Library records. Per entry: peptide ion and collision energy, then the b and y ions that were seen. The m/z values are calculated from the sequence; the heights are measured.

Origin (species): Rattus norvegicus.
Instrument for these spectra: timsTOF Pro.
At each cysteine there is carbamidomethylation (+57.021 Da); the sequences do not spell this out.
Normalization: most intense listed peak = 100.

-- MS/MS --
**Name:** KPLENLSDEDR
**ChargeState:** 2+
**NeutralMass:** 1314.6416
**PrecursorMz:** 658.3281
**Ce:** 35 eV
m/z        Height     assignment
--------------------------------
290.146    100        y2
695.409    38         b6
734.332    80         y6
848.374    72         y7
977.417    96         y8
1090.501   63         y9
1141.537   18         b10
1187.554   63         y10

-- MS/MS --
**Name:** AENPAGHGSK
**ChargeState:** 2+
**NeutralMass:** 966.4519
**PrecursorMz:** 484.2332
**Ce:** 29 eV
m/z        Height     assignment
--------------------------------
234.145    69         y2
315.130    55         b3
485.247    49         y5
556.284    100        y6
653.337    64         y7
767.379    47         y8

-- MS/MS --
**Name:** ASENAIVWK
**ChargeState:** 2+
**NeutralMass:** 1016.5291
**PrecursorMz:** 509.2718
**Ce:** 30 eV
m/z        Height     assignment
--------------------------------
333.192    45         y2
402.162    34         b4
432.261    100        y3
473.199    93         b5
545.345    38         y4
586.283    48         b6
616.382    49         y5
685.352    34         b7
730.425    86         y6
859.467    90         y7
871.431    37         b8
946.499    37         y8

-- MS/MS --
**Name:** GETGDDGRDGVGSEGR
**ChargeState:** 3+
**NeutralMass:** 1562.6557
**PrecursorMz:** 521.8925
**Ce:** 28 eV
m/z        Height     assignment
--------------------------------
495.242    61         y10(2+)
505.237    66         y5
552.755    43         y11(2+)
604.305    17         y6
610.269    100        y12(2+)
638.779    53         y13(2+)
661.326    34         y7
689.303    31         y14(2+)
776.353    34         y8

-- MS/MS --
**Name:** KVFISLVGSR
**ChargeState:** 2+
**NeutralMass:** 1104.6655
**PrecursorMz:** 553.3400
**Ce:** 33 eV
m/z        Height     assignment
--------------------------------
319.172    16         y3
418.241    95         y4
488.323    24         b4
531.325    28         y5
575.355    43         b5
618.357    73         y6
731.441    95         y7
844.529    34         b8
878.509    100        y8
977.578    21         y9

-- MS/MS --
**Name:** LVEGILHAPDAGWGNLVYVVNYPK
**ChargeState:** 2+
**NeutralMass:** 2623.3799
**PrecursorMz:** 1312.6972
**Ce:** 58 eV
m/z        Height     assignment
--------------------------------
407.229    100        y3
620.340    67         y5
719.409    11         y6
762.451    38         b7
833.488    55         b8
882.472    49         y7
930.541    60         b9
1045.568   33         b10
1173.626   60         b12

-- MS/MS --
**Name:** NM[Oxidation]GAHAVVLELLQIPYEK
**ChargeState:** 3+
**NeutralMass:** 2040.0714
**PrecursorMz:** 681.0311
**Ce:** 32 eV
m/z        Height     assignment
--------------------------------
398.692    43         b8(2+)
439.219    28         y3
445.753    25         y7(2+)
455.234    17         b9(2+)
519.755    32         b10(2+)
536.271    100        y4
566.816    36         y9(2+)
576.298    22         b11(2+)
598.240    14         b6
632.840    25         b12(2+)
649.356    38         y5
697.309    11         b7
777.414    47         y6
796.377    45         b8
890.498    21         y7
890.504    15         y16(2+)
909.461    27         b9
1003.582   15         y8
1038.504   25         b10
1132.625   4          y9
1151.588   18         b11
1392.730   16         b13

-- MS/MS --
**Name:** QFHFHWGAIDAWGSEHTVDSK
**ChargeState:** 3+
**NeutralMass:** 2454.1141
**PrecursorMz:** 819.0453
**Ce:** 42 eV
m/z        Height     assignment
--------------------------------
234.145    43         y2
276.134    26         b2
343.677    59         y6(2+)
349.164    31         b5(2+)
349.172    78         y3
413.193    55         b3
448.240    27         y4
470.714    36         b7(2+)
480.225    27         y9(2+)
506.233    32         b8(2+)
549.288    61         y5
560.262    16         b4
562.775    26         b9(2+)
573.265    36         y10(2+)
608.783    41         y11(2+)
620.288    60         b10(2+)
655.807    36         b11(2+)
666.297    37         y12(2+)
686.347    24         y6
697.320    23         b5
748.847    34         b12(2+)
777.357    17         b13(2+)
786.868    26         y15(2+)
815.389    17         y7
820.873    35         b14(2+)
879.908    34         y16(2+)
883.400    26         b6
885.395    40         b15(2+)
902.421    45         y8
940.421    9          b7
948.437    25         y17(2+)
959.443    100        y9
1011.458   13         b8
1021.971   38         y18(2+)
1053.982   28         b18(2+)
1090.501   28         y19(2+)
1111.496   38         b19(2+)
1124.542   19         b9
1145.522   21         y10
1164.035   40         y20(2+)
1216.559   37         y11
1239.569   10         b10
1310.607   10         b11
1331.586   18         y12
1444.670   5          y13
1553.707   5          b13

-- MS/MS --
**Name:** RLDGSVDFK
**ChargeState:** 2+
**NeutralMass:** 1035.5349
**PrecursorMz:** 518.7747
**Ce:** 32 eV
m/z        Height     assignment
--------------------------------
270.192    9          b2
294.181    50         y2
385.219    16         b3
409.208    20         y3
442.241    16         b4
508.277    2          y4
529.273    18         b5
628.341    22         b6
652.330    12         y6
743.368    100        b7
767.357    4          y7
880.441    8          y8
890.437    16         b8